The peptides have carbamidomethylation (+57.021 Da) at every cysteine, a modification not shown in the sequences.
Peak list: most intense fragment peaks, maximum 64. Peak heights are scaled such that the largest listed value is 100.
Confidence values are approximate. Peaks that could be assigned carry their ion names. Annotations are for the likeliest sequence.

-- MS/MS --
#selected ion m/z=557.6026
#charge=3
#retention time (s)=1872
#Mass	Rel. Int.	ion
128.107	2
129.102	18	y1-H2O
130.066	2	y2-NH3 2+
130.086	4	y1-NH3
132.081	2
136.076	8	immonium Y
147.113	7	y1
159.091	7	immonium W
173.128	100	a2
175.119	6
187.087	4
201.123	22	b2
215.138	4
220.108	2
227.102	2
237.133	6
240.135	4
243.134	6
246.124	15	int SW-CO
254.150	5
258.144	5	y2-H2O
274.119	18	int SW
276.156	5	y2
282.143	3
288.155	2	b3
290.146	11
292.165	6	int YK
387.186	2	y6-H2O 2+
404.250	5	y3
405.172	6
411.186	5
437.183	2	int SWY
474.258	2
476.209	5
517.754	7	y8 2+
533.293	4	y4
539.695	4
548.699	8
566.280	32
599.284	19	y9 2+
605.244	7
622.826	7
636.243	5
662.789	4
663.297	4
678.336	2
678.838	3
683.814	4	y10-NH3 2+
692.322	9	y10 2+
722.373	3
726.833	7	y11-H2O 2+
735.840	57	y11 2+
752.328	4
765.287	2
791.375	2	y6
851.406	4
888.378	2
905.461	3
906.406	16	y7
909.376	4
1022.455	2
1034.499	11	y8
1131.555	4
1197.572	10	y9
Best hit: SLSWYKDEEEKEK
Confidence: 0.99
Modifications: none
Chemical formula: C74H111N17O27
Calculated monoisotopic mass: 1669.7835 Da
From protein: Dynamin-2 (DNM2, P50570)
Position in protein: 549-561
Observed mass: 1669.786 Da
Order not shown by the fragments: S1-L2

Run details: Species: Homo sapiens. Experimental condition: material: peripheral blood mononuclear cell nuclear extract; treatment: none (nuclear proteome); extract: nuclear extract, FASP digest; method: label-free, SAX fractionation; fraction: SAX pH 4. Method used for fragmentation: HCD.